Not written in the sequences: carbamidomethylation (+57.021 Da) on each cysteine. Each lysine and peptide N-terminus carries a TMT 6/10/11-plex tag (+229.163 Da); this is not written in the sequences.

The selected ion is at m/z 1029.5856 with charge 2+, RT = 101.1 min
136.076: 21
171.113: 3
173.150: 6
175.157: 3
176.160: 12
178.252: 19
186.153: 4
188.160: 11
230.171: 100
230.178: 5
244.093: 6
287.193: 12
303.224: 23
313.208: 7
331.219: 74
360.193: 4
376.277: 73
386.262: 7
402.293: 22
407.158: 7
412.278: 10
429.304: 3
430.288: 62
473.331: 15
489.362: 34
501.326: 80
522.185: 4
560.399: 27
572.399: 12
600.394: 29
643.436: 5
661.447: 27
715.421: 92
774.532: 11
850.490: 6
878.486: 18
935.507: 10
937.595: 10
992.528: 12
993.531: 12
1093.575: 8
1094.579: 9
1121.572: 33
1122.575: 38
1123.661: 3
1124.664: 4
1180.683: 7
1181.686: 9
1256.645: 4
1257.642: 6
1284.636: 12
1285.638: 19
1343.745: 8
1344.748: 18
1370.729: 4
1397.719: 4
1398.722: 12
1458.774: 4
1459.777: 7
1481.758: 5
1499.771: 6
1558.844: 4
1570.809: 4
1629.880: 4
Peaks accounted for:
m/z 376.277: y1 +K
m/z 489.362: y2 +I
m/z 560.399: y3 +A
m/z 661.447: y4 +T
m/z 774.532: y5 +L
m/z 937.595: y6 +Y
m/z 1123.661: y8 +GE
m/z 1180.683: y9 +G
m/z 1343.745: y10 +Y
m/z 1458.774: y11 +D
m/z 331.219: b1 +T
m/z 430.288: b2 +V
m/z 501.326: b3 +A
m/z 600.394: b4 +V
m/z 715.421: b5 +D
m/z 878.486: b6 +Y
m/z 935.507: b7 +G
m/z 992.528: b8 +G
m/z 1121.572: b9 +E
m/z 1284.636: b10 +Y
m/z 1397.719: b11 +L
m/z 643.436: y4-H2O
m/z 412.278: b2-H2O
m/z 303.224: a1
m/z 402.293: a2
m/z 473.331: a3
m/z 572.399: a4
m/z 850.490: a6
m/z 1093.575: a9
m/z 1256.645: a10
m/z 171.113: internal-VA
m/z 244.093: internal-GGE
m/z 407.158: internal-YGGE
m/z 136.076: imm(Y)
m/z 230.171: cleaved tag
m/z 993.531: b8+i
m/z 1094.579: a9+i
m/z 1122.575: b9+i
m/z 1124.664: y8+i
m/z 1181.686: y9+i
m/z 1257.642: a10+i
m/z 1459.777: y11+i
Suggested sequence: TVAVDYGGEYLTAIK
Assignment confidence: very high, 99%
Calculated monoisotopic mass: 2057.1451 Da; Precursor mass error: +5.6 ppm; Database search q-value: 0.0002; Protein's organism: Desulfitobacterium hafniense; Precursor neutral mass: 2057.157 Da

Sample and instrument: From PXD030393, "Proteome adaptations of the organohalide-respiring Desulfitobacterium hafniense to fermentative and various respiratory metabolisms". The sample was obtained from Desulfitobacterium hafniense DCB-2. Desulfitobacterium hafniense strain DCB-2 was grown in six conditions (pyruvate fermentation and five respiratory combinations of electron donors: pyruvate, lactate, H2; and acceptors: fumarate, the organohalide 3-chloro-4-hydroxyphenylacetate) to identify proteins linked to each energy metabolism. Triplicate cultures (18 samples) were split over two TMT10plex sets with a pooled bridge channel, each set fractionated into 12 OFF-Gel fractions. Cleavage enzyme: trypsin. The spectra come from Orbitrap Fusion Lumos, and fragmentation was by HCD.